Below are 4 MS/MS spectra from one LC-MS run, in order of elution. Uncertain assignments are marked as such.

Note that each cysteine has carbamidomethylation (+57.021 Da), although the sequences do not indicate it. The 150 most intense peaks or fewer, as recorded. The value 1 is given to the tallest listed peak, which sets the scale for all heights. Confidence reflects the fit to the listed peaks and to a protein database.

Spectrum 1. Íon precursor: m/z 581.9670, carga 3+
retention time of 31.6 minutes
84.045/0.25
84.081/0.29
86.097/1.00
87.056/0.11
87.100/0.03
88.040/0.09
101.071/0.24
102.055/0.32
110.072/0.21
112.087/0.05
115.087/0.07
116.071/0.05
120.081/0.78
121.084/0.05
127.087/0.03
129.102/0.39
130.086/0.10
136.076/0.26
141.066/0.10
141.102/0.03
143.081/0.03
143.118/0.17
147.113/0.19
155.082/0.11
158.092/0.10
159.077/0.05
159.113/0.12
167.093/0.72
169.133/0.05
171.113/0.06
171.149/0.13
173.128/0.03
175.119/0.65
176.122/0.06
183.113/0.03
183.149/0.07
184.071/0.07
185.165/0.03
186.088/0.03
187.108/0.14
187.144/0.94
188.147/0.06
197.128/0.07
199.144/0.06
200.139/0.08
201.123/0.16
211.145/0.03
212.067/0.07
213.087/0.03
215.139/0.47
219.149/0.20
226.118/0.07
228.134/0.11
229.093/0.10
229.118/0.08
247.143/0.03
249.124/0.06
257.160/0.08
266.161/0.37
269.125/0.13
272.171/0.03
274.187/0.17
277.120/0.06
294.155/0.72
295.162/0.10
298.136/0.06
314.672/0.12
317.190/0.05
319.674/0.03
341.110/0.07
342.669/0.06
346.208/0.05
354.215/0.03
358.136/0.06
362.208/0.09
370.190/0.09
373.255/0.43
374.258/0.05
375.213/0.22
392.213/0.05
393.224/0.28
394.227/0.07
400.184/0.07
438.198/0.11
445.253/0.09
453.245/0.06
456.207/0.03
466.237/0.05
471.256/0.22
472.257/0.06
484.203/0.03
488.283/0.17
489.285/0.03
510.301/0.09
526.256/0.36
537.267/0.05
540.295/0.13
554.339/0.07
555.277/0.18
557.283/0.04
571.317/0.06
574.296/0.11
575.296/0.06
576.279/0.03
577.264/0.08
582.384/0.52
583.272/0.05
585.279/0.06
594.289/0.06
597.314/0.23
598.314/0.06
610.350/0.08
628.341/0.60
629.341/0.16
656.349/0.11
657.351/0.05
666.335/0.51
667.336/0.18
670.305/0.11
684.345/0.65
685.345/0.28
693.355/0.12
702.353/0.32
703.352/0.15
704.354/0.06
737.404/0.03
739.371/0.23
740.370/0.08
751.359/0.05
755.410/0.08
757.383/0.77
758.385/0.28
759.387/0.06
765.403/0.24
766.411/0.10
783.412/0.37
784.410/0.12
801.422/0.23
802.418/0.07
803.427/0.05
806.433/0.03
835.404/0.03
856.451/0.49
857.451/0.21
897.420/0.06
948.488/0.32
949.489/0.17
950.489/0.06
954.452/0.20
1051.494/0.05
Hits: unidentified

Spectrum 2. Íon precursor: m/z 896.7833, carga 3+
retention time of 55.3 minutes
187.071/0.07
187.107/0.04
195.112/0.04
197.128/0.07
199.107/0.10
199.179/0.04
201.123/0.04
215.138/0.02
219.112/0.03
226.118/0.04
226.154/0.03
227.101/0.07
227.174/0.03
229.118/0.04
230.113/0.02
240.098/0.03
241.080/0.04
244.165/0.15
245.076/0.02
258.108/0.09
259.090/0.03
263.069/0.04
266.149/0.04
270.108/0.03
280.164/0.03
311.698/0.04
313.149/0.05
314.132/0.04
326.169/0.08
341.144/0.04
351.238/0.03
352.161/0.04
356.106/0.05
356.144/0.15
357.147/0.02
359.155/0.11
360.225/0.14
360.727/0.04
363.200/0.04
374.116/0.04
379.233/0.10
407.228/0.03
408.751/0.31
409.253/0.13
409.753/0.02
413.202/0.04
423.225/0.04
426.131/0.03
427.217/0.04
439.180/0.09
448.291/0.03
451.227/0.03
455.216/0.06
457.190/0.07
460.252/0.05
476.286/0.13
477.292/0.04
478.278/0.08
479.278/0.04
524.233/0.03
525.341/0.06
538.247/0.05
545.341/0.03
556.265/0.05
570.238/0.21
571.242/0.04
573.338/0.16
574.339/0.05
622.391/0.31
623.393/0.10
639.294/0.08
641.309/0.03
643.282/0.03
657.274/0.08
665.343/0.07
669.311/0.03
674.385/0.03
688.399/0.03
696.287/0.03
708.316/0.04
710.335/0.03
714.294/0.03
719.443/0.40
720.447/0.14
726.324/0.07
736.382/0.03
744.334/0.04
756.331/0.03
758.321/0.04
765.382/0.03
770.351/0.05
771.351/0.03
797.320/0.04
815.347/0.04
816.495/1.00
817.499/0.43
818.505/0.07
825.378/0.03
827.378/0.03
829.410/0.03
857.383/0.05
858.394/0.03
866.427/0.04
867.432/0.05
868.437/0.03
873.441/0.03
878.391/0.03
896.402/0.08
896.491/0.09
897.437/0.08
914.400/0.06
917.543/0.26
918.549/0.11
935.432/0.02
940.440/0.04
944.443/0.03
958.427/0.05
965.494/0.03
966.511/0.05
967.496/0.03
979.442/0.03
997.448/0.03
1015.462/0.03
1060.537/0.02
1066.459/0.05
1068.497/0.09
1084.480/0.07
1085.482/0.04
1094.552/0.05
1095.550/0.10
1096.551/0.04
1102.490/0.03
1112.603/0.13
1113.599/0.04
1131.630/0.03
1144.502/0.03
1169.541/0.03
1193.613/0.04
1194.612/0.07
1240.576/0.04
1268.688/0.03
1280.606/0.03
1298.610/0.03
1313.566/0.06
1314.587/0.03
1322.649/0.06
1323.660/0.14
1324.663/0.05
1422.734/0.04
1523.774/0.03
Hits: not identified

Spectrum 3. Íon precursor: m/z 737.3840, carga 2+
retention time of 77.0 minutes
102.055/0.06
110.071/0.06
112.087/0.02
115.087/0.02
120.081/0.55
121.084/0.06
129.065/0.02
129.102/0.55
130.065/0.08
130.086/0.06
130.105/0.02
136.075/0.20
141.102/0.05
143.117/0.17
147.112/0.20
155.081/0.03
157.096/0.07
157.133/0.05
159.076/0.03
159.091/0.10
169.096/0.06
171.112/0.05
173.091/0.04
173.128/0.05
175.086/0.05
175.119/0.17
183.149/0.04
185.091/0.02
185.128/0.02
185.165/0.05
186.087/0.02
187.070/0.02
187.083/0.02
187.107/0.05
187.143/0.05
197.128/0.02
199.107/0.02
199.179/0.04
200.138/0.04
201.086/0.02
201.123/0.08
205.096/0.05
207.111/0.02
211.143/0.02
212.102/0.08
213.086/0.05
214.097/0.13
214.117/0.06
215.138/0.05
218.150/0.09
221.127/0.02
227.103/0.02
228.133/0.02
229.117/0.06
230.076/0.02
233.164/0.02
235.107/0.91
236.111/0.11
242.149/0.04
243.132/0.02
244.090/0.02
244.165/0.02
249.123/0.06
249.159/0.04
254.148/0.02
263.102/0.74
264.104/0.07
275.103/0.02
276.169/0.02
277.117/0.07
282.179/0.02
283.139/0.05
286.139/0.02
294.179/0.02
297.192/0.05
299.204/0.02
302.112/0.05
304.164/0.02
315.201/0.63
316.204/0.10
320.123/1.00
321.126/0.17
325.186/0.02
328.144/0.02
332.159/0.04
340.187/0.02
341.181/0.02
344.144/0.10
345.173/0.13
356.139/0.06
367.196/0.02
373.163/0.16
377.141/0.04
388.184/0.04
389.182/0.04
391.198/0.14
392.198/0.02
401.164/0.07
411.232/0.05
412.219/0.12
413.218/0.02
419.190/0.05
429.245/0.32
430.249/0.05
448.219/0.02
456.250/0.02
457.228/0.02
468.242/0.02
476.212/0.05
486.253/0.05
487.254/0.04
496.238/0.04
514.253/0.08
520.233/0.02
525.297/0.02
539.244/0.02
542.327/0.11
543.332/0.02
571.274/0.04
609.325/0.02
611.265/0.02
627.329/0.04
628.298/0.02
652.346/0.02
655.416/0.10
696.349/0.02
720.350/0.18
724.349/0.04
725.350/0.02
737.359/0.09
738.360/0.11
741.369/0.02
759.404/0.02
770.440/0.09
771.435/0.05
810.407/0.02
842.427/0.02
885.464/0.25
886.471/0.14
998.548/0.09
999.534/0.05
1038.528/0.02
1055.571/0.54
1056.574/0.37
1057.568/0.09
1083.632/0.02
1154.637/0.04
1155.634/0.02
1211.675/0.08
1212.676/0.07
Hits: none found

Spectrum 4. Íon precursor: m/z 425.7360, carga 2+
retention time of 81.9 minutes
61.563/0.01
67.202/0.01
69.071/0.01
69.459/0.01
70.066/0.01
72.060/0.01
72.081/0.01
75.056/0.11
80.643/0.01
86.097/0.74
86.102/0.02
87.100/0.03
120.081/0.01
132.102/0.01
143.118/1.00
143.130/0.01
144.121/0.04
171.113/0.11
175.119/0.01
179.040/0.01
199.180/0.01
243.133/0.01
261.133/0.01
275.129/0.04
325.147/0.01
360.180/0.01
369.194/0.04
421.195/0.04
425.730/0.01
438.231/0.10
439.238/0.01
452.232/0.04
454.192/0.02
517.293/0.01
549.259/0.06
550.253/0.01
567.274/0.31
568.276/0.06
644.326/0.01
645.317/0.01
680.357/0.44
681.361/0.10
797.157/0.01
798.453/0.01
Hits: no peptide assigned

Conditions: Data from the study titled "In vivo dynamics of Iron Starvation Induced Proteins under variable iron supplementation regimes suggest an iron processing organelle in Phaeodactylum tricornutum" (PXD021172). This sample is of Phaeodactylum tricornutum origin. Sample details: material: cells. The proteins underwent trypsin digestion. The experiment used Q Exactive Plus as its mass spectrometer.